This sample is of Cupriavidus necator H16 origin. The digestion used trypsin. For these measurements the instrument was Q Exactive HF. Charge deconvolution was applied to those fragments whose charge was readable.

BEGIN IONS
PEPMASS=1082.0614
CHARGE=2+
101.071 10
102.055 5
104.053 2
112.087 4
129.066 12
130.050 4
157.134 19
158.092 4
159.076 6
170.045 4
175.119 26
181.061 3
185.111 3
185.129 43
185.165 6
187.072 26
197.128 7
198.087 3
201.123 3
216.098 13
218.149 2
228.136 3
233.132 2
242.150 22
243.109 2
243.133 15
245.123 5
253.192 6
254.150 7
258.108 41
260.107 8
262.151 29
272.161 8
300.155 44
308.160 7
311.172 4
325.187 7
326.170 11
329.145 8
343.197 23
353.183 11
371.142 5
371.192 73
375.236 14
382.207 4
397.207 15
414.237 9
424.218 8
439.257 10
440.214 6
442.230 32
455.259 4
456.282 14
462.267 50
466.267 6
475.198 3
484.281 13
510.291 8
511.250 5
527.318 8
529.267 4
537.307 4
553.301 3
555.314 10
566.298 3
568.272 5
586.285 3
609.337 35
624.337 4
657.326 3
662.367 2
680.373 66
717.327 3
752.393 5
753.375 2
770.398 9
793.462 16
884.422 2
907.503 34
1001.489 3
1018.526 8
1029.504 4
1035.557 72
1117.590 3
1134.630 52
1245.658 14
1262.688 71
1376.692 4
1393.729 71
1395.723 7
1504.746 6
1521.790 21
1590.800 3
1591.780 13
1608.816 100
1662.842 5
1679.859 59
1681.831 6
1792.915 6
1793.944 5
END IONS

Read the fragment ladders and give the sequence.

Precursor: m/z 1082.0614; charge: 2+; neutral mass: 2162.108 Da.

With water plus a proton (19.018) as the starting point, the y ladder from the C-terminus reads:
y1 175.119: +156.101 = R
y2 262.151: +87.032 = S
y3 375.236: +113.085 = L/I
y4 462.267: +87.031 = S
y5 609.337: +147.070 = F
y6 680.373: +71.036 = A
y7 793.462: +113.089 = L/I
y8 907.503: +114.041 = N
y9 1035.557: +128.054 = Q
y10 1134.630: +99.073 = V
y11 1262.688: +128.058 = Q
y12 1393.729: +131.041 = M
y13 1521.790: +128.061 = Q
y14 1608.816: +87.026 = S
y15 1679.859: +71.043 = A
The whole peptide (MH+) lies 483.26 above the last y ion, matching a gap, not read here

Beginning at a proton (1.007), read the b ions from the N-terminus:
b2 185.129: +184.122 = tentatively A + L/I, order unknown
b3 242.150: +57.021 = G
b4 371.192: +129.042 = E
b5 484.281: +113.089 = L/I
b6 555.314: +71.033 = A
b8 770.398: +215.084 = tentatively N + T, or Q + S, order unknown
b10 1029.504: +259.106 = tentatively C(+57.02) + V, or M + Q, order unknown

Sequence with mass gaps: {184.122}GELASQMQVQNLAFSLSR. Any L could be I.

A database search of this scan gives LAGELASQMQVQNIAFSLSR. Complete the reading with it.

184.122 Da is LA, whose residues add up to 184.121.
Whole peptide: calculated 2162.115 Da, measured 2162.108.

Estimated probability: 99%
Fragment assignments:
mz,ion
101.071,immonium Q
102.055,immonium E
104.053,immonium M
112.087,immonium R-17
129.066,AG internal
157.134,a(2)
158.092,y(1)-17
159.076,AS internal
175.119,y(1)
185.129,b(2)
187.072,GE internal
198.087,SQ-18 internal
201.123,SL internal
216.098,SQ internal
228.136,QV internal
242.150,b(3)
243.109,QN internal
243.133,EL internal
245.123,y(2)-17
254.150,LAS-18 internal
258.108,AGE internal
260.107,QM internal
262.151,y(2)
272.161,LAS internal
300.155,GEL internal
343.197,a(4)
353.183,b(4)-18
371.192,b(4)
375.236,y(3)
455.259,VQNI internal
456.282,a(5)
462.267,y(4)
466.267,b(5)-18
475.198,SQMQ internal
484.281,b(5)
527.318,a(6)
537.307,b(6)-18
555.314,b(6)
609.337,y(5)
624.337,b(7)-18
662.367,y(6)-18
680.373,y(6)
752.393,b(8)-18
753.375,b(8)-17
770.398,b(8)
793.462,y(7)
884.422,b(9)-17
907.503,y(8)
1018.526,y(9)-17
1029.504,b(10)
1035.557,y(9)
1117.590,y(10)-17
1134.630,y(10)
1245.658,y(11)-17
1262.688,y(11)
1376.692,y(12)-17
1393.729,y(12)
1504.746,y(13)-17
1521.790,y(13)
1590.800,y(14)-18
1591.780,y(14)-17
1608.816,y(14)
1662.842,y(15)-17
1679.859,y(15)